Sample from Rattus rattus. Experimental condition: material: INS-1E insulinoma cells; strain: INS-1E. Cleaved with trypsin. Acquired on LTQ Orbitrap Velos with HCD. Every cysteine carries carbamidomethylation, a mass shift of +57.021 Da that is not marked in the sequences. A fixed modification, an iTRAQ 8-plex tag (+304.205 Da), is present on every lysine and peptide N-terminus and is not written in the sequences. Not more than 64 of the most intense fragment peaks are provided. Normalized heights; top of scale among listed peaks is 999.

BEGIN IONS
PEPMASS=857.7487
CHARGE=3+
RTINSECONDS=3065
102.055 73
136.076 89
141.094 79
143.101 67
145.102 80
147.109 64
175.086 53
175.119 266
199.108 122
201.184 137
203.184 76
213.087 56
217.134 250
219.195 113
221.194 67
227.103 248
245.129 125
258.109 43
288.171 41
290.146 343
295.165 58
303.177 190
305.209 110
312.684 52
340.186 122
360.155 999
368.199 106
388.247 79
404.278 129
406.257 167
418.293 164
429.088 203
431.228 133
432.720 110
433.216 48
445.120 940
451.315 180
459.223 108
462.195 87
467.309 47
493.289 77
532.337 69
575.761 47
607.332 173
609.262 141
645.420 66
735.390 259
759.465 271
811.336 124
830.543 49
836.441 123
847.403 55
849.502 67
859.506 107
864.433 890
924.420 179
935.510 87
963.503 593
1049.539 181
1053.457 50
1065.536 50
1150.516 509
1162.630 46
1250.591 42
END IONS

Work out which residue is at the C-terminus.
Arginine (R).

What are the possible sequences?
1. TSNQEVPFDVPELW(+15.99)FGDDR (0.90)

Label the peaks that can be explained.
[(175.119, "y1"), (290.146, "y2"), (462.195, "y4"), (609.262, "y5"), (811.336, "y6"), (924.420, "y7"), (1053.457, "y8"), (1150.516, "y9"), (575.761, "y9++"), (406.257, "b1"), (493.289, "b2"), (607.332, "b3"), (735.390, "b4"), (864.433, "b5"), (963.503, "b6"), (847.403, "b5-NH3"), (836.441, "a5"), (935.510, "a6"), (340.186, "int PEL"), (360.155, "int PFD"), (459.223, "int VPFD"), (102.055, "immonium E"), (305.209, "whole tag")]

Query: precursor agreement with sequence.
Calculated m/z 857.7483 implies an error of +0.4 ppm.

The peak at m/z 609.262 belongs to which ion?
The m/z 609.262 peak is y5, meaning the last 5 residues (FGDDR), charge 1+.